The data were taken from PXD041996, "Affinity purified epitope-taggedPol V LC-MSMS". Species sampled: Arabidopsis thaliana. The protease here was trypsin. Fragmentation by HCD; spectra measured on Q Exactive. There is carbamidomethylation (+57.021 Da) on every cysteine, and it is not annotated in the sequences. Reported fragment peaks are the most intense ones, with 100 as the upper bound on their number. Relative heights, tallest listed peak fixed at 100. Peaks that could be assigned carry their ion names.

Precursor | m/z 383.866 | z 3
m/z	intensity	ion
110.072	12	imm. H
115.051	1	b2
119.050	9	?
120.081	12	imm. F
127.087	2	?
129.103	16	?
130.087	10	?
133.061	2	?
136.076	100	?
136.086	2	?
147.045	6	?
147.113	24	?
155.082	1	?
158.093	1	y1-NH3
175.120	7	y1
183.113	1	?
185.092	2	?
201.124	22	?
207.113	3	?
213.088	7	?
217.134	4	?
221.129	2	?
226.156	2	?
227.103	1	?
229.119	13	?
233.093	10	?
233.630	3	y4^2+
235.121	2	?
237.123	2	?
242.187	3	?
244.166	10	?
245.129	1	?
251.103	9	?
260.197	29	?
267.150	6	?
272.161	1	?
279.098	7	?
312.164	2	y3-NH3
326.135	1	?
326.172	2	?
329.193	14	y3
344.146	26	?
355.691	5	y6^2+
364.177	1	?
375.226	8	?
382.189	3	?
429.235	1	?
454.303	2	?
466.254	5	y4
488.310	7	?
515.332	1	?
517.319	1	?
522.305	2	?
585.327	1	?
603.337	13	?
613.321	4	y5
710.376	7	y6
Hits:
* GGPDIPFHPGR (probable)
PTMs: none; Theoretical neutral mass: 1148.5727 Da; Share of listed intensity explained: 16%; Termini: one end was not made by the enzyme; Residues whose order the peaks leave open: P3-I5, P9-G10